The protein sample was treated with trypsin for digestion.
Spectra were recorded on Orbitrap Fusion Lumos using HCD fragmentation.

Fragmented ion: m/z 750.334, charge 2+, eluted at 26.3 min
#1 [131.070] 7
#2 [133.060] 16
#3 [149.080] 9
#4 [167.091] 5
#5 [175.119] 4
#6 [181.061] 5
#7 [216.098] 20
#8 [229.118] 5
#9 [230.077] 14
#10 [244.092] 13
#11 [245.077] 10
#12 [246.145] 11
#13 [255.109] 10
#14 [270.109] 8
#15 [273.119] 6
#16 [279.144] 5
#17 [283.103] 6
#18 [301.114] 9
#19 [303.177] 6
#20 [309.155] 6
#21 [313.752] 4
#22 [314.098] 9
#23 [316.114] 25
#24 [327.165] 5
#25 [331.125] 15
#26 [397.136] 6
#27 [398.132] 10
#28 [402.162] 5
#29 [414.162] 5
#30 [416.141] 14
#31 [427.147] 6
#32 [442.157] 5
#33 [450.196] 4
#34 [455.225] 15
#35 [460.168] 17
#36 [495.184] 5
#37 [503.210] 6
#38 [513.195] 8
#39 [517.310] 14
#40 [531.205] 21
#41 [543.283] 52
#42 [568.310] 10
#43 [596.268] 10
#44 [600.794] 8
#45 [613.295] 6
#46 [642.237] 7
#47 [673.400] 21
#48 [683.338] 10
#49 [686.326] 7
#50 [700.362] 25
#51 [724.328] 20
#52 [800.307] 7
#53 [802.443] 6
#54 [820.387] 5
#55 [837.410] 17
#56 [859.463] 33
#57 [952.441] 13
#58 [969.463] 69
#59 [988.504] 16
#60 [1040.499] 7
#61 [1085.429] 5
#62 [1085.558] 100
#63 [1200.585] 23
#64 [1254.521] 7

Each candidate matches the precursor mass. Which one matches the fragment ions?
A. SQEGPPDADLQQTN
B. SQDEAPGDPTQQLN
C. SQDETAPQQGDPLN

B, sequence SQDEAPGDPTQQLN. The counts of b and y ions that match are 4 for A, 11 for B and 7 for C.

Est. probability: 0.99
Assignments: y(9) 969.463, y(6) 700.362, internal-DEA 316.114, b(5) 531.205, b(2) 216.098, b(4) 460.168, y(1) 133.060, internal-PTQQ 455.225, b(3) 331.125, y(9)-NH3 952.441, y(2) 246.145, internal-PTQQL 568.310, y(6)-NH3 683.338, internal-PGDPTQ 596.268, b(3)-NH3 314.098, internal-PGD 270.109, b(5)-H2O 513.195, b(8) 800.307, b(12) 1254.521, y(10) 1040.499, a(5) 503.210, internal-PTQ-H2O 309.155, internal-PTQ 327.165, y(2)-NH3 229.118, b(4)-H2O 442.157